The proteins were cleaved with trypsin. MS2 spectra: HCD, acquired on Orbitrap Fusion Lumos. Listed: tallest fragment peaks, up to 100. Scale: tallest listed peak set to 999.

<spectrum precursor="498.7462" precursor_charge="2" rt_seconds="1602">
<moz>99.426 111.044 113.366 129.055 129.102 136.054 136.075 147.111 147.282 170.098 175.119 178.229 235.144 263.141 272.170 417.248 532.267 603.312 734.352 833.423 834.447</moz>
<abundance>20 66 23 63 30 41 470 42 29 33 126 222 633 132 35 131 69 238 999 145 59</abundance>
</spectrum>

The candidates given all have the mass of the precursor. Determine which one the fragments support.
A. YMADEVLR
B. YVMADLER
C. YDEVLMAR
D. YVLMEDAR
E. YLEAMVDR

Answer B: YVMADLER.

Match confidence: confident, 99%
Peak assignments:
m/z 734.352: y6
m/z 235.144: a2
m/z 136.075: imm(Y)
m/z 603.312: y5
m/z 833.423: y7
m/z 263.141: b2
m/z 417.248: y3
m/z 175.119: y1
m/z 532.267: y4